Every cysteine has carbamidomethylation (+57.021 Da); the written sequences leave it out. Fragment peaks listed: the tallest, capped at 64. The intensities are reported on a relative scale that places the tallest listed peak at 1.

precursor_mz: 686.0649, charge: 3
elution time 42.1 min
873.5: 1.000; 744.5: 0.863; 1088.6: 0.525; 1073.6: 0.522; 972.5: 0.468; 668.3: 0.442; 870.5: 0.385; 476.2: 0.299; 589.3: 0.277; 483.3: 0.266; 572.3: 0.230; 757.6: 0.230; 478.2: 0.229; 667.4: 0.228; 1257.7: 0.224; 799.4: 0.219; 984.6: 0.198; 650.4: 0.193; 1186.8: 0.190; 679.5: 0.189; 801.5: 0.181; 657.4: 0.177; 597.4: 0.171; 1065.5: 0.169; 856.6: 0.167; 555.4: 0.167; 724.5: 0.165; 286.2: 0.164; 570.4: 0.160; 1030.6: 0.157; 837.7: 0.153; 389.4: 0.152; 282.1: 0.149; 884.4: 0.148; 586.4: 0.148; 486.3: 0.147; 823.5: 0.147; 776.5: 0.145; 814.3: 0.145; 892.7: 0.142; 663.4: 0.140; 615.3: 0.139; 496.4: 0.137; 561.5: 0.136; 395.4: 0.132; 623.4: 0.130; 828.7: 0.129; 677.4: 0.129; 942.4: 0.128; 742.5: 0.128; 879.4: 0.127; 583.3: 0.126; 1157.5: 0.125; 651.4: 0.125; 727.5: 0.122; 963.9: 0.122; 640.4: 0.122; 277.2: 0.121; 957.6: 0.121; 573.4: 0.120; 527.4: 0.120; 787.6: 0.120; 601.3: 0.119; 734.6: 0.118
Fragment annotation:
389.4 y(3)
744.5 y(7)
873.5 y(8)
972.5 y(9)
1073.6 y(10)
1186.8 y(11)
1257.7 y(12)
734.6 y(14) 2+
277.2 b(2)
476.2 b(4)
589.3 b(5)
799.4 b(7)
870.5 b(8)
727.5 y(7)-NH3
572.3 b(5)-NH3
668.3 b(6)-H2O
483.3 b(9)-H2O 2+
Plausible peptides:
1. IYQAIPIAITVEGANILTR (confidence 98%)
Mass error: +0.0 ppm
Explained intensity: 44%
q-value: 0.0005
Residues whose order the peaks leave open: I1-Y2, Q3-A4, P6-I7, G13-I16, L17-R19

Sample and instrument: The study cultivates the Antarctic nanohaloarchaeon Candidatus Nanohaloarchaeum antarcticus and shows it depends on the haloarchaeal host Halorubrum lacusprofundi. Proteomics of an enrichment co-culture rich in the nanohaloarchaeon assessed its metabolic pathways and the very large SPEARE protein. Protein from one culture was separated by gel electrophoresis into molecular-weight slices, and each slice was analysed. Recorded for this sample: run type: fraction series; organism: Candidatus Nanohaloarchaeum antarcticus with Halorubrum lacusprofundi (enrichment co-culture); material: cells (whole cell protein extract); extract: SDS-PAGE gel slice, in-gel trypsin digest; fraction: gel slice 52-95 kDa. The sample was digested using trypsin. Recorded on Orbitrap Fusion Lumos. Low-resolution MS/MS; allow 0.5 m/z on fragment masses.